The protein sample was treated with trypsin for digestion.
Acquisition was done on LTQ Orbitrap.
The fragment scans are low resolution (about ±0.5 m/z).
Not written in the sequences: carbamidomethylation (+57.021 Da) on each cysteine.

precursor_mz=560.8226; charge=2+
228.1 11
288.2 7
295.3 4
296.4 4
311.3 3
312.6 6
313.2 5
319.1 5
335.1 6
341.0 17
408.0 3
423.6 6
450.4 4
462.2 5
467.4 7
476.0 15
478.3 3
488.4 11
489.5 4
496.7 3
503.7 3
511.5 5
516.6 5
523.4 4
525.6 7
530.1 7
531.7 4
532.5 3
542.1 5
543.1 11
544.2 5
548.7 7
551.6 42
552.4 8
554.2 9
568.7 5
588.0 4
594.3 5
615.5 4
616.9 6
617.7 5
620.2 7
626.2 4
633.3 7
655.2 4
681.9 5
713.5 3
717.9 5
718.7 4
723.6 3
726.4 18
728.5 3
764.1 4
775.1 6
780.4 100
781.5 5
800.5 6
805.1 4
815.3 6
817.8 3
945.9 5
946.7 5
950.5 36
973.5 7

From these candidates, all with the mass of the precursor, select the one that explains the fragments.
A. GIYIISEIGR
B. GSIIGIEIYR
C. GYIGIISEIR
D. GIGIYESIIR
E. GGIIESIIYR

Choice D, GIGIYESIIR.

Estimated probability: 99%
Fragment ions: 288.2 -> y2 | 488.4 -> y4 | 780.4 -> y6 | 950.5 -> y8 | 476.0 -> y8^2 | 228.1 -> b3 | 341.0 -> b4 | 633.3 -> b6 | 815.3 -> b8-H2O | 313.2 -> a4 | 551.6 -> precursor-H2O^2 | 489.5 -> y4 13C | 781.5 -> y6 13C